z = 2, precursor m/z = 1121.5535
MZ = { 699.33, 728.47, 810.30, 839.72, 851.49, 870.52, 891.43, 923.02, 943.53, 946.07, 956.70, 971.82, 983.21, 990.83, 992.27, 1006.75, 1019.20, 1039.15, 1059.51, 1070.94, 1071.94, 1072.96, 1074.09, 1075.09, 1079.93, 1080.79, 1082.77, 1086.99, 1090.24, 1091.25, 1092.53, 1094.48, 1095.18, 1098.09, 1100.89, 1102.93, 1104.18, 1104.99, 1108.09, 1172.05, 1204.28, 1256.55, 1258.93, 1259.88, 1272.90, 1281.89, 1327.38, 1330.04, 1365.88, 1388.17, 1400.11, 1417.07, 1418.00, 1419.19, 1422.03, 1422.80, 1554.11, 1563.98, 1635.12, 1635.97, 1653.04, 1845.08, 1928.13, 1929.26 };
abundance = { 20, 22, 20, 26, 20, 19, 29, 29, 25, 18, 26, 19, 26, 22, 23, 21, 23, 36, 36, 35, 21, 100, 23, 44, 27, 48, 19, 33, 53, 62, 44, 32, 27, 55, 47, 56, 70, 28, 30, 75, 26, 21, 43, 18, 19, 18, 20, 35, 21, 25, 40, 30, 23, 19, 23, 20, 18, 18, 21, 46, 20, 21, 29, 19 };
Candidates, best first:
1. LGINPIAM[Oxidation]SAGELESGNAGEPAK	0.90
Calculated mass: 2241.0947 Da
Intensity explained: 20%
Backbone bonds with an ion: 8 of 22
Observed mass: 2241.092 Da
Labelled peaks: 1072.96 (y11); 1258.93 (y13); 1330.04 (y14); 1417.07 (y15); 1928.13 (b20); 1418.00 (y15 M+1); 1074.09 (y11 M+1); 1845.08 (y19); 1635.12 (y17); 1653.04 (b17-H2O); 1929.26 (b20 M+1); 1259.88 (y13 M+1); 1563.98 (y16)

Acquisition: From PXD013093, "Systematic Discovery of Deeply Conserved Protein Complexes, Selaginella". The sample was taken from Selaginella moellendorffii. Conditions of this sample: run type: fraction series; material: green tissue; extract: native protein extract, size exclusion chromatography; fraction: SEC fraction 03. Digestion: trypsin. Spectra were acquired on Orbitrap Fusion Lumos. The fragment scans are low resolution (about ±0.5 m/z).